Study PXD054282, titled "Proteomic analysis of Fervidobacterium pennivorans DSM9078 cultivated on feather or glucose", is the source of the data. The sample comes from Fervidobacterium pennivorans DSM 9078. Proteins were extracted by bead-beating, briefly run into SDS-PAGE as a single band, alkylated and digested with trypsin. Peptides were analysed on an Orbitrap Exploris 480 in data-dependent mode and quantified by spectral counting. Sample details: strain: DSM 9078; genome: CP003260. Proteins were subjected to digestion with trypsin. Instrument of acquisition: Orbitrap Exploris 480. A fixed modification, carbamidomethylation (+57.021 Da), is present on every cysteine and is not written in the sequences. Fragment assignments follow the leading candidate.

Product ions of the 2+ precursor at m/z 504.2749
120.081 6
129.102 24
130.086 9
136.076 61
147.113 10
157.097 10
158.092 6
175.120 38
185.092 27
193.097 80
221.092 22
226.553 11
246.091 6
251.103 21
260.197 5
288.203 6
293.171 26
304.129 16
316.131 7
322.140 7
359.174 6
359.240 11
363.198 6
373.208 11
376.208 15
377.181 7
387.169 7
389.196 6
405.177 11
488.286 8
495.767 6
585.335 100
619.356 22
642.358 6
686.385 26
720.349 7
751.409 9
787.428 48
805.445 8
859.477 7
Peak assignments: 175.120 y1 +R | 288.203 y2 +I | 619.356 y5 +PFS | 389.196 b3 +MTR | 720.349 b6 +PFS | 158.092 y1-NH3 | 859.477 y7-NH3 | 495.767 precursor-NH3^2 | 120.081 Imm-F
Rank 1: MTRPFSIR
How sure: fairly high
Next best: -
Molecular formula: C44H74N14O11S; Bond coverage: 3 of 7; From protein: 2-oxoacid:ferredoxin oxidoreductase, gamma subunit (Ferpe_1136, H9UCJ4); Observed mass: 1006.535 Da; Order not fixed by the main ion series: M1-R3, P4-S6